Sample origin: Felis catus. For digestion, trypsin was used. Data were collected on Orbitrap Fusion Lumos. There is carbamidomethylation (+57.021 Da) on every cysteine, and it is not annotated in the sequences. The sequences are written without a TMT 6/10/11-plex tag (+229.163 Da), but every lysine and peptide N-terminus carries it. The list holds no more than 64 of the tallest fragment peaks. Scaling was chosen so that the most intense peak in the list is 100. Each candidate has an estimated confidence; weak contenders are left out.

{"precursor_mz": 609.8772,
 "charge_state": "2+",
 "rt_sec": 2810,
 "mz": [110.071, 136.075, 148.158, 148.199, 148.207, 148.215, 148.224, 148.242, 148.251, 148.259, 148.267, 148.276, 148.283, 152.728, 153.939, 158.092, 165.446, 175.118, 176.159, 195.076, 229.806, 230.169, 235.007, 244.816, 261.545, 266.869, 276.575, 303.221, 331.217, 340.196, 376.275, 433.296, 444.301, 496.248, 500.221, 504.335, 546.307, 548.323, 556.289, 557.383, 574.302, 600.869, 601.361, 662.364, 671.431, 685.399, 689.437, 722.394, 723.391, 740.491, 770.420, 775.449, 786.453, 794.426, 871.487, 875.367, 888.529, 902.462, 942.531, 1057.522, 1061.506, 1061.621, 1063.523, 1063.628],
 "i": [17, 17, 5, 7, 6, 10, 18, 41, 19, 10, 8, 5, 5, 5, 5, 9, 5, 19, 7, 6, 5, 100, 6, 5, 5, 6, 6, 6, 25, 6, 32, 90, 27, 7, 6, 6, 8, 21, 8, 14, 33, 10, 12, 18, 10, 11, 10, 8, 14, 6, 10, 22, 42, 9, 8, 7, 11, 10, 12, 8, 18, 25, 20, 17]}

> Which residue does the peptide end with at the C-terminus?
That is lysine (K).

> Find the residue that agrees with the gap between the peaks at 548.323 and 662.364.
Subtraction gives 114.041, which matches the residue mass of asparagine (N) (114.043).

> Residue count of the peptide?
7 residues.

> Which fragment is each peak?
230.169 = intact tag | 433.296 = y2 | 786.453 = b5 | 376.275 = y1 | 444.301 = b2 | 331.217 = b1 | 775.449 = y5 | 548.323 = y3 | 662.364 = y4 | 557.383 = b3 | 601.361 = prec-NH3(2+) | 888.529 = y6 | 671.431 = b4 | 600.869 = prec-H2O(2+) | 303.221 = a1

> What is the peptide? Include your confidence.
* TILNN[+0.9840]GK (prob. 0.99)

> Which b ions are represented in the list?
b1, b2, b3, b4 and b5.

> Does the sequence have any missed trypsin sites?
No missed cleavages.

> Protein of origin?
Carbonic anhydrase (CA3, A0ABI7XYG0), residues 58 to 64.

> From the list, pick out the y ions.
y1, y2, y3, y4, y5 and y6.